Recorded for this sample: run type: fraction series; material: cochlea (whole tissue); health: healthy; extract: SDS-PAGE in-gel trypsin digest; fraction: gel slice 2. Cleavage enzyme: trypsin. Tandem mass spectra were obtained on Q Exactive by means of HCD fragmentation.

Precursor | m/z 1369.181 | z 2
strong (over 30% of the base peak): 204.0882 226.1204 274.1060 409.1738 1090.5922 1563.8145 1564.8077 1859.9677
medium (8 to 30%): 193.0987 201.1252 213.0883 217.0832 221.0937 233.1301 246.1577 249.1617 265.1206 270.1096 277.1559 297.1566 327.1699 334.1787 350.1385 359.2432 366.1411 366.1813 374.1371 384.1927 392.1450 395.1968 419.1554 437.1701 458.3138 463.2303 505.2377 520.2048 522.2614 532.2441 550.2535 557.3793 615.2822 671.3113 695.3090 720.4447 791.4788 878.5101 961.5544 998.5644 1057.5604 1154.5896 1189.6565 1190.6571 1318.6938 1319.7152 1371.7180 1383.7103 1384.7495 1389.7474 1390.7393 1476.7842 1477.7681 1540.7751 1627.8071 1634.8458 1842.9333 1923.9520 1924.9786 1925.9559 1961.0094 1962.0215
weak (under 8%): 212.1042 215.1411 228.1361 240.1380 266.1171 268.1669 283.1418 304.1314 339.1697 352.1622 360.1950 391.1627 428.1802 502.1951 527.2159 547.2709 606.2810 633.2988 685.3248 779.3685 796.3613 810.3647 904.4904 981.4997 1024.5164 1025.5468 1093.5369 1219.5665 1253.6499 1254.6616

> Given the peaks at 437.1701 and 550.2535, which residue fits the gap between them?
A gap of 113.0834 fits leucine or isoleucine (L/I), residue mass 113.0841.

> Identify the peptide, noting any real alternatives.
SEGYLYTPQASSAEVEM(ox)SAYVVLAR (confident, 99%)

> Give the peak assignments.
  217.0832 b2
  246.1577 y2
  274.1060 b3
  297.1566 int. PQA
  327.1699 int. TPQ
  334.1787 int. GYL
  350.1385 int. EGY
  359.2432 y3
  384.1927 int. PQAS
  409.1738 a4
  419.1554 b4-H2O
  437.1701 b4
  458.3138 y4
  522.2614 a5
  532.2441 b5-H2O
  550.2535 b5
  557.3793 y5
  695.3090 b6-H2O
  720.4447 y6
  791.4788 y7
  796.3613 b7-H2O
  878.5101 y8
  961.5544 y9-CH4SO
  1025.5468 y9
  1090.5922 y10-CH4SO
  1154.5896 y10
  1189.6565 y11-CH4SO
  1190.6571 y11-CH4SO iso1
  1253.6499 y11
  1254.6616 y11 iso1
  1389.7474 y13-CH4SO
  1390.7393 y13-CH4SO iso1
  1476.7842 y14-CH4SO
  1540.7751 y14
  1563.8145 y15-CH4SO
  1564.8077 y15-CH4SO iso1
  1627.8071 y15
  1634.8458 y16-CH4SO
  1859.9677 y18-CH4SO
  1923.9520 y18
  1961.0094 y19-CH4SO
  1962.0215 y19-CH4SO iso1

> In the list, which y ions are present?
y2, y3, y4, y5, y6, y7, y8, y9, y10, y11, y14, y15 and y18.